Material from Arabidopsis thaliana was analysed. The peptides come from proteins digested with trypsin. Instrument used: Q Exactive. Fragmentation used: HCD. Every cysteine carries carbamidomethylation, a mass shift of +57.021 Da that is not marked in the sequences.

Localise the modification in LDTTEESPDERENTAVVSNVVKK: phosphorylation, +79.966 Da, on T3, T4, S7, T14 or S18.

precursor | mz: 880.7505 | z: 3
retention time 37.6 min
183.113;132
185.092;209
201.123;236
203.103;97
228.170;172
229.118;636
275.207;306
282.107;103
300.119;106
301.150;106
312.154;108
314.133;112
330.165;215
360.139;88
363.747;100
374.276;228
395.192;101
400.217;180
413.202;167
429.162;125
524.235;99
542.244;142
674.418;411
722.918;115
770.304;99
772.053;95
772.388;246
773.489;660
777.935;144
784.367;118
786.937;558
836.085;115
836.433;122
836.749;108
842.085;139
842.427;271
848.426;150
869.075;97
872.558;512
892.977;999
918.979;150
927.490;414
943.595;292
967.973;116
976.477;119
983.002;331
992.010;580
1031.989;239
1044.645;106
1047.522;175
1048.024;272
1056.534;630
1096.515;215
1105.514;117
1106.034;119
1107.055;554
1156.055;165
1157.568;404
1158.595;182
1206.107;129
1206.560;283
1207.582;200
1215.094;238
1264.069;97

Assigned site S7: LDTTEES[Phospho]PDERENTAVVSNVVKK. Looking at y17^2 at 976.477 and y19^2 at 1105.514, the match is with S7, not with T4. Looking at b3 at 330.165, y17^2 at 976.477 and y20^2 at 1156.055, the match is with S7, not with T3. With the modification on S7 there is a fit to y14^2 at 786.937, y16^2 at 892.977 and y10 at 1044.645; with it on T14 there is not.

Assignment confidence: 0.99
Annotated peaks: 275.207 (y2), 374.276 (y3), 674.418 (y6), 773.489 (y7), 872.558 (y8), 943.595 (y9), 1044.645 (y10), 786.937 (y14^2), 892.977 (y16^2), 976.477 (y17^2), 1105.514 (y19^2), 1156.055 (y20^2), 1206.560 (y21^2), 1264.069 (y22^2), 229.118 (b2), 330.165 (b3), 777.935 (y14-18^2), 927.490 (y17-98^2), 967.973 (y17-17^2), 992.010 (y18-98^2), 1031.989 (y18-18^2), 1056.534 (y19-98^2), 1096.515 (y19-18^2), 1107.055 (y20-98^2), 1157.568 (y21-98^2), 1215.094 (y22-98^2), 312.154 (b3-18), 413.202 (b4-18), 542.244 (b5-18), 201.123 (a2), 185.092 (int(TT-18)), 203.103 (int(TT)), 228.170 (int(VK)), 301.150 (int(VSN)), 360.139 (int(TEE)), 400.217 (int(VVSN))